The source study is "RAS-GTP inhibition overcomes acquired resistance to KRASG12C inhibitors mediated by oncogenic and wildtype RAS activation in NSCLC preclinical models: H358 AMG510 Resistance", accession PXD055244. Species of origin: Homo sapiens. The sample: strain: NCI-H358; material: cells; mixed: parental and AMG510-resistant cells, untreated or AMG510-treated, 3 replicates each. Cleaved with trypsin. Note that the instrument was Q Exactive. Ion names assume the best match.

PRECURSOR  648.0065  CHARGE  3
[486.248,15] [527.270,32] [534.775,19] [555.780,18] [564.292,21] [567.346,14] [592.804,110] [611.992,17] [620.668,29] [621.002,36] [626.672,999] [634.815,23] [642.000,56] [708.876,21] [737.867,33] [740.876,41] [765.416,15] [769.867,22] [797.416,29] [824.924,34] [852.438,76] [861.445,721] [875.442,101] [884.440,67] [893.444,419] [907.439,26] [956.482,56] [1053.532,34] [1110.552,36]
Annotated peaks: 626.672 is precursor-CH4SO³⁺; 875.442 is b(13)-H2O²⁺; 884.440 is b(13)²⁺; 642.000 is precursor-H2O³⁺; 956.482 is y(8)-NH3; 740.876 is b(10)²⁺; 1110.552 is y(10)-NH3; 1053.532 is y(9)-NH3; 737.867 is y(13)-CH4SO²⁺; 527.270 is y(9)-NH3²⁺; 797.416 is b(11)²⁺; 769.867 is y(13)²⁺; 564.292 is y(10)²⁺; 555.780 is y(10)-NH3²⁺; 567.346 is b(2)
Top candidate: (+304.21)-VYTM(+15.99)GPPREELSSR
Chance of being right: 90%
Elemental formula: C77[13C]7H137N21[15N]2O27S | Calculated mass: 1940.9951 Da | Explained intensity: 50% | Bonds covered: 6 of 13 | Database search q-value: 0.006 | Order not fixed by the main ion series: T3-M4, G5-E10